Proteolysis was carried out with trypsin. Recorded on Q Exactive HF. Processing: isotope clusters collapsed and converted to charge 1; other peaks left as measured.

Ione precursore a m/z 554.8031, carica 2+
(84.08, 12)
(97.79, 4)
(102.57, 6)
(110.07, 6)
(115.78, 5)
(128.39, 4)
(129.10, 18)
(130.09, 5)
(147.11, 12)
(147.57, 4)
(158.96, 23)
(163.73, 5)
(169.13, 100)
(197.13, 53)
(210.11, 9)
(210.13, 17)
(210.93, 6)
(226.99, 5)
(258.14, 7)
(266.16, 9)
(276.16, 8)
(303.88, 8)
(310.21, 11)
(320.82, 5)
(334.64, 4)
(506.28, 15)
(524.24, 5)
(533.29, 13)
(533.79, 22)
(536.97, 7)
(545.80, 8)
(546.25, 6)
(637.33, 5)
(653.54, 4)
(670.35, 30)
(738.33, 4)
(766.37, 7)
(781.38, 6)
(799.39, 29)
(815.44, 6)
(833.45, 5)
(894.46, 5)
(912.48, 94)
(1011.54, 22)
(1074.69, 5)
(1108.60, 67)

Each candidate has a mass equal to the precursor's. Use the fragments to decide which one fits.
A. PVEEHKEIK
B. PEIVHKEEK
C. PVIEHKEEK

The answer is C, PVIEHKEEK. Looking at matched b and y ions, we get 5 for A, 7 for B and 11 for C.

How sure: high, 99%
Fragment ions: 84.08 immonium K-NH3, 110.07 immonium H, 129.10 y(1)-H2O+, 130.09 y(1)-NH3+, 147.11 y(1)+, 169.13 a(2)+, 197.13 b(2)+, 258.14 y(2)-H2O+, 266.16 internal-HK, 276.16 y(2)+, 310.21 b(3)+, 506.28 y(8)++, 524.24 internal-EHKE, 533.29 y(4)+, 545.80 precursor-H2O++, 670.35 y(5)+, 781.38 y(6)-H2O+, 799.39 y(6)+, 815.44 b(7)-H2O+, 833.45 b(7)+, 912.48 y(7)+, 1011.54 y(8)+, 1108.60 precursor+